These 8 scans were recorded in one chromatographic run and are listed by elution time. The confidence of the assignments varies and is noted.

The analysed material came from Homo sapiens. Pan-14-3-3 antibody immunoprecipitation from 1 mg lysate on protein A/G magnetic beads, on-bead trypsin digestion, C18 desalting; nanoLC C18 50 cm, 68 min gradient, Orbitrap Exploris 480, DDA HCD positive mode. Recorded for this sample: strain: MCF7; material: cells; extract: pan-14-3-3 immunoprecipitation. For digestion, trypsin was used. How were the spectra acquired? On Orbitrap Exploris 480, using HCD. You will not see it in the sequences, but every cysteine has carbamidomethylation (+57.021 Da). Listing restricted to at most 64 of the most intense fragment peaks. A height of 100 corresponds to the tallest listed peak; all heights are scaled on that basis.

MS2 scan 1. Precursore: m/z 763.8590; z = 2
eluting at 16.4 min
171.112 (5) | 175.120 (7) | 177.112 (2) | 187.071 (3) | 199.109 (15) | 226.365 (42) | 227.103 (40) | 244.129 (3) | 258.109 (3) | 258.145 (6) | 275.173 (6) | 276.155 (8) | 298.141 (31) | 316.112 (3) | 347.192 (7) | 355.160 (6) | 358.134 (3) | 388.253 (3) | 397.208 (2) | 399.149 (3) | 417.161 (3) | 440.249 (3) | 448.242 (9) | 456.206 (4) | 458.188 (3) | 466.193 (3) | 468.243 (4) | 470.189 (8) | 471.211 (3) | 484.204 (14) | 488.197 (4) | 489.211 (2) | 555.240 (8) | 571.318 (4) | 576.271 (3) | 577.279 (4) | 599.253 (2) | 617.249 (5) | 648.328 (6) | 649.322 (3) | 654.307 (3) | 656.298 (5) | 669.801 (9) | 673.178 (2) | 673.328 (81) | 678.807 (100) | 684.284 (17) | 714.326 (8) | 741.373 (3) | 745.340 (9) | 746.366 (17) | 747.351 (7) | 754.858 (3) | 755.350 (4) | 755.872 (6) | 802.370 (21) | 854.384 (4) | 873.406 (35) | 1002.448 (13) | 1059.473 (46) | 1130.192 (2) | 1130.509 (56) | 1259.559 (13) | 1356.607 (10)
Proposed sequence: VAPEAGEAEPGSQER (prob. 0.99)
Molecular formula: C62H99N19O26 | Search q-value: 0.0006 | Measured neutral mass: 1525.703 Da | Cleavage: one end was not made by the enzyme | Order taken from the database: G11-E14
Annotation: y1 at 175.120, y5 at 576.271, y6 at 673.328, y7 at 802.370, y8 at 873.406, y9 at 1002.448, y10 at 1059.473, y11 at 1130.509, y12 at 1259.559, y13 at 1356.607, y13^2 at 678.807, y14^2 at 714.326, b2 at 171.112, b4 at 397.208, b5 at 468.243, b7 at 654.307, b9 at 854.384, y6-17 at 656.298, y13-18^2 at 669.801, a5 at 440.249, precursor-18^2 at 754.858, precursor-17^2 at 755.350, internal-GE at 187.071, internal-PE-28 at 199.109, internal-PE at 227.103, internal-QE at 258.109, internal-APE at 298.141, internal-PEAG at 355.160, internal-PEAGE at 484.204, internal-PEAGEA at 555.240

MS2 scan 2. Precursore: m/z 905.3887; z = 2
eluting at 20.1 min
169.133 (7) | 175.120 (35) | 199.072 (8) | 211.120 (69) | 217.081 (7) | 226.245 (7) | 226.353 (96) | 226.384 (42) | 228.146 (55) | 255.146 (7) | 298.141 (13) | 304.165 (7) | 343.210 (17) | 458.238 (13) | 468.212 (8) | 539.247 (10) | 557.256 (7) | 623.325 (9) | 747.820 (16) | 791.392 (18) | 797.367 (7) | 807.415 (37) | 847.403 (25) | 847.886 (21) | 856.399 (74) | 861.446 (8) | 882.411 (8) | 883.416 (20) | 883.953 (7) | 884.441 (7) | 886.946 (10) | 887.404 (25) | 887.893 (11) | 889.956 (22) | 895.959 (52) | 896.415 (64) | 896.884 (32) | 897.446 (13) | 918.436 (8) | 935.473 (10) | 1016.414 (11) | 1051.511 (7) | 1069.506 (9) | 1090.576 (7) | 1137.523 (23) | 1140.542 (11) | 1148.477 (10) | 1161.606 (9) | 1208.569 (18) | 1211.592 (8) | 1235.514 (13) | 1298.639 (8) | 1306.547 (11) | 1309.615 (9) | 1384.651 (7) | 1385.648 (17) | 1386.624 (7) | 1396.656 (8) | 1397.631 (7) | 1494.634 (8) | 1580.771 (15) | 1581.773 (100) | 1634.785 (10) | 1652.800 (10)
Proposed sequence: ESVSTASDQPSHS[Phospho]LER (prob. 0.70) / ESVSTASDQPS[Phospho]HSLER (prob. 0.25)
Same sequence; the site is what is uncertain.
Measured neutral mass: 1808.763 Da
Annotation (best match): y1 at 175.120, y2 at 304.165, y9 at 1148.477, y10 at 1235.514, y11 at 1306.547, y13 at 1494.634, y13^2 at 747.820, b2 at 217.081, y5-98 at 623.325, y7-98 at 807.415, y8-98 at 935.473, y8-17 at 1016.414, y10-98 at 1137.523, y11-98 at 1208.569, y12-98 at 1309.615, y13-98 at 1396.656, b2-18 at 199.072, b3-18 at 298.141, b6-18 at 557.256, precursor-98^2 at 856.399, precursor-17^2 at 896.884

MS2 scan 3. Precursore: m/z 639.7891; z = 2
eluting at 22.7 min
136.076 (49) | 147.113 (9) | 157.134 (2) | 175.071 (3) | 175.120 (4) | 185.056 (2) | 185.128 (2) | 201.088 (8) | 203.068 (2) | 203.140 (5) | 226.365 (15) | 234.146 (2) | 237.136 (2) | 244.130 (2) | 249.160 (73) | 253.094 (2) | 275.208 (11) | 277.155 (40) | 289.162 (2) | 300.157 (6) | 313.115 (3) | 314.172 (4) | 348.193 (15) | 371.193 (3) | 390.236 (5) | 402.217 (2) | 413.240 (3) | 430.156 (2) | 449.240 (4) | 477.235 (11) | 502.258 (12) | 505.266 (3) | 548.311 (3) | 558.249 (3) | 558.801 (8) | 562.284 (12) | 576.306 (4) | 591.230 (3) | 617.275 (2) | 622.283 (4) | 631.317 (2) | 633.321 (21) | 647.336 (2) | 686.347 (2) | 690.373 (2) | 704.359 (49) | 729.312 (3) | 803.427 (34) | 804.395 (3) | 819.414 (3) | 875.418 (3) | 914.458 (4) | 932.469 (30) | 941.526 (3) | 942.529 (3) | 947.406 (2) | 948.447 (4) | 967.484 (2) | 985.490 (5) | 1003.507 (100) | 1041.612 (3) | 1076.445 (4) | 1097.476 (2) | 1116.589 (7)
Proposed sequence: DSQEEEKTEAL (prob. 0.90)
Molecular formula: C51H83N13O25 | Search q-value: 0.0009 | Measured neutral mass: 1277.564 Da | Cleavage: one end was not made by the enzyme | Order taken from the database: D1-S2, Q3-E4, E6-T8, A10-L11
Annotation: y2 at 203.140, y6 at 690.373, y7 at 819.414, b2 at 203.068, b8 at 947.406, b9 at 1076.445, y2-18 at 185.128, y3-18 at 314.172, b2-18 at 185.056, b3-18 at 313.115, a2 at 175.071

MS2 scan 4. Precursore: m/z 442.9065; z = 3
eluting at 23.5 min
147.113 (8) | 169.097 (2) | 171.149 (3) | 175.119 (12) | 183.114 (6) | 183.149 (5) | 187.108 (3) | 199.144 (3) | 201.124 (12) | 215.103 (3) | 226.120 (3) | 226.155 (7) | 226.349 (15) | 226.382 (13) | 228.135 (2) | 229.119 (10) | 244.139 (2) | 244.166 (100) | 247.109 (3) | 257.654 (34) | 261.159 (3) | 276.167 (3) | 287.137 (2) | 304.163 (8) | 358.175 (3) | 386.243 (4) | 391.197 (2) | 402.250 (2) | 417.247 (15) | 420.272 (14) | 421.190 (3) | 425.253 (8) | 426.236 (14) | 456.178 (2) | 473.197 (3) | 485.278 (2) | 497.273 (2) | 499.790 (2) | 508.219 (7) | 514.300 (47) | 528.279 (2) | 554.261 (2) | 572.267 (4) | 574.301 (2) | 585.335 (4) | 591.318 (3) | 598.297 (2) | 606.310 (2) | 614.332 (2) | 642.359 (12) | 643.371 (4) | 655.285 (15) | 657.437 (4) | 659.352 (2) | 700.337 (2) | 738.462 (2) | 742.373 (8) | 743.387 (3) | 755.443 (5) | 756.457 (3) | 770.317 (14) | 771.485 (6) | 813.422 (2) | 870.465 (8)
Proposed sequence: LSARGAQ[Deamidated]GALPER (prob. 0.65) / LSARGAQ[Deamidated]GAPLER (prob. 0.25)
The order of two neighbouring residues is in doubt.
Measured neutral mass: 1325.698 Da
Annotation (best match): y1 at 175.119, y2 at 304.163, y4 at 514.300, y4^2 at 257.654, y5 at 585.335, y6 at 642.359, y10^2 at 528.279, b2 at 201.124, b5 at 485.278, b9 at 813.422, y2-17 at 287.137, y4-17 at 497.273, b2-18 at 183.114, a3 at 244.166

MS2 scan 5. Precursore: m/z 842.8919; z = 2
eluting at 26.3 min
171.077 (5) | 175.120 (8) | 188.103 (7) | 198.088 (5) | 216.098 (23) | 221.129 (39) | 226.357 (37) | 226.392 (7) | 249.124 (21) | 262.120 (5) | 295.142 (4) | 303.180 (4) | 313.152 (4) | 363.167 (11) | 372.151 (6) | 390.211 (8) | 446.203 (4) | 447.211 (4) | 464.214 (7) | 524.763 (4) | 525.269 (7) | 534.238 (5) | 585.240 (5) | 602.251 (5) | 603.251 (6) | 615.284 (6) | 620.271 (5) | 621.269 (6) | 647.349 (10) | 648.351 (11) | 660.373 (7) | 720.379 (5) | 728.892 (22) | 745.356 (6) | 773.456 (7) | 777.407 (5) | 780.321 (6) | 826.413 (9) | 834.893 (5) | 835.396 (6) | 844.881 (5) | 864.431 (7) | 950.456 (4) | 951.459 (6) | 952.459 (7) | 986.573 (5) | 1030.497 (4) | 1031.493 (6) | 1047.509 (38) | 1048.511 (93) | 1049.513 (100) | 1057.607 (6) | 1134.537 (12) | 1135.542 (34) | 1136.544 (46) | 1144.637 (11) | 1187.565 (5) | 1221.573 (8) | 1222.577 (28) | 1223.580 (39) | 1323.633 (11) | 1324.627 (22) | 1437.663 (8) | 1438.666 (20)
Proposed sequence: TFNTSSPSSEGSLSQR (prob. 0.99)
Molecular formula: C68H109N21O29 | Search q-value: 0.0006 | Measured neutral mass: 1683.769 Da | Cleavage: one end was not made by the enzyme | Order taken from the database: T1-F2, S8-E10, G11-L13
Annotation: y1 at 175.120, y2 at 303.180, y3 at 390.211, y6 at 647.349, y9 at 950.456, y10 at 1047.509, y11 at 1134.537, y12 at 1221.573, b2 at 249.124, b3 at 363.167, b4 at 464.214, b4-18 at 446.203, b6-18 at 620.271, a2 at 221.129

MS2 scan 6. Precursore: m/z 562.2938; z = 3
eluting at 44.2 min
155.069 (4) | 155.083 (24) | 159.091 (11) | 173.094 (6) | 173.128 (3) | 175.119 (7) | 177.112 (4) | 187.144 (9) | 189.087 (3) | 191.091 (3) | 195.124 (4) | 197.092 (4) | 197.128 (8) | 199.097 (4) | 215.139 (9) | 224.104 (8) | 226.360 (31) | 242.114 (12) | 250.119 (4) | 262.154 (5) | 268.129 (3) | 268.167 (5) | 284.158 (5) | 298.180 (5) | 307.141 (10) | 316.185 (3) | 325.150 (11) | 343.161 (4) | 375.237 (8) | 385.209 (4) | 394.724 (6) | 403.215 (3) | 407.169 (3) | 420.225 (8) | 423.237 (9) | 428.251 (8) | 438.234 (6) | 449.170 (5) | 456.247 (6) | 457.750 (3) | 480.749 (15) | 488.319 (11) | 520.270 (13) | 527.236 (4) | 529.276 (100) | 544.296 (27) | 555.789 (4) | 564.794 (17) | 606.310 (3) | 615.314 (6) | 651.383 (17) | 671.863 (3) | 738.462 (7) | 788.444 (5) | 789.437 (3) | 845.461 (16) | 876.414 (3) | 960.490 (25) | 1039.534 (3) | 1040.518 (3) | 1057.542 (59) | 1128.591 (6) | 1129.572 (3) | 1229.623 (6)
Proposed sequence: GPSTLTAPN[Deamidated]GHYILSR (prob. 0.99)
Molecular formula: C74H117N21O24 | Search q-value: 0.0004 | Measured neutral mass: 1683.860 Da | Order taken from the database: G1-P2
Annotation: y1 at 175.119, y2 at 262.154, y3 at 375.237, y4 at 488.319, y5 at 651.383, y6 at 788.444, y6^2 at 394.724, y7 at 845.461, y7^2 at 423.237, y8 at 960.490, y8^2 at 480.749, y9 at 1057.542, y9^2 at 529.276, y10 at 1128.591, y10^2 at 564.794, y11 at 1229.623, y11^2 at 615.314, y12^2 at 671.863, b2 at 155.083, b3 at 242.114, b4 at 343.161, b5 at 456.247, y9-18 at 1039.534, y9-17 at 1040.518, y9-18^2 at 520.270, y10-18^2 at 555.789, y11-18^2 at 606.310, b3-18 at 224.104, b4-18 at 325.150, b5-18 at 438.234, a5 at 428.251, internal-TA at 173.094, internal-TL-28 at 187.144, internal-ST at 189.087, internal-TL-18 at 197.128, internal-TL at 215.139, internal-TLT at 316.185, internal-PN[Deamidated]GH at 407.169

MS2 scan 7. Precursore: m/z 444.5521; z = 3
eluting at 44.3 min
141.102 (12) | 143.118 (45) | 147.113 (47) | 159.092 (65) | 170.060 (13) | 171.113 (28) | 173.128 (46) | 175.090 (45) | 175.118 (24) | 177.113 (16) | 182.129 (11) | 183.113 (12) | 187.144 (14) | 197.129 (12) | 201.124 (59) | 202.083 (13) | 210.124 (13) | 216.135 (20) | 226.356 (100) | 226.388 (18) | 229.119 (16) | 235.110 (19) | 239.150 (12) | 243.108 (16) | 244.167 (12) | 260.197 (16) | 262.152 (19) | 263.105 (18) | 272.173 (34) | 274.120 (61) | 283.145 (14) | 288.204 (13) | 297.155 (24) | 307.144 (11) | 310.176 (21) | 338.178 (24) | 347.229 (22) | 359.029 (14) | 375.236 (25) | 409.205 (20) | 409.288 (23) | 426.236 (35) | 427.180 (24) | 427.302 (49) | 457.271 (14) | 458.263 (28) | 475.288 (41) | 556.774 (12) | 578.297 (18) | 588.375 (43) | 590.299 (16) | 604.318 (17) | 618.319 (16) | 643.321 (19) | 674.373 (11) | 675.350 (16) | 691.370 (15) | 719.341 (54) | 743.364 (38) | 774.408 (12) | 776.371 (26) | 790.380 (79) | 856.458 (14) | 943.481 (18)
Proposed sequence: AMWSLN[Deamidated]GHSLSK (prob. 0.60)
Measured neutral mass: 1330.634 Da
Annotation: y1 at 147.113, y3 at 347.229, y7 at 743.364, y8 at 856.458, y9 at 943.481, y2-18 at 216.135, y10-17^2 at 556.774, a2 at 175.090, W immonium at 159.092

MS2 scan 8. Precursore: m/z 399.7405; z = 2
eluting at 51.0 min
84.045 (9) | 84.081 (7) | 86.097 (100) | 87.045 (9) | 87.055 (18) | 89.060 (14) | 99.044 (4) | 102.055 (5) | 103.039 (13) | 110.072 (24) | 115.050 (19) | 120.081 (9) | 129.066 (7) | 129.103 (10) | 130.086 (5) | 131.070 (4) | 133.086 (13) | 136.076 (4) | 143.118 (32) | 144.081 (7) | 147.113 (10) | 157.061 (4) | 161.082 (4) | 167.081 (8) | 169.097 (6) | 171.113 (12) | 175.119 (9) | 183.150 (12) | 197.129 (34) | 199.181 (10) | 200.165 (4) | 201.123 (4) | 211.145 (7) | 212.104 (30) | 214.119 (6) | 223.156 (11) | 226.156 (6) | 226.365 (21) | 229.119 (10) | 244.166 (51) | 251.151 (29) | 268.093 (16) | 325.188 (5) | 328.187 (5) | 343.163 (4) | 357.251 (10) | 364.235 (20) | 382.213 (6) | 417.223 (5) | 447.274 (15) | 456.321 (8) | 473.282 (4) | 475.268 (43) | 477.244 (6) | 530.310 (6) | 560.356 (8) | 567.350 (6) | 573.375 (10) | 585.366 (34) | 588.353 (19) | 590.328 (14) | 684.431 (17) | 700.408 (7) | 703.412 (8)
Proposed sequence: [Carbamyl]-AVEVLPK (prob. 0.90)
Molecular formula: C36H63N9O11 | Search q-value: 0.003 | Measured neutral mass: 797.466 Da | Order taken from the database: none
Annotation: y1 at 147.113, y2 at 244.166, y3 at 357.251, y4 at 456.321, y5 at 585.366, y6 at 684.431, b1 at 115.050, b2 at 214.119, b3 at 343.163, y1-18 at 129.103, y1-17 at 130.086, y2-18 at 226.156, y5-18 at 567.350, a1 at 87.055, internal-VEV at 328.187, E-18 immonium at 84.045, K-17 immonium at 84.081, L/I immonium at 86.097, E immonium at 102.055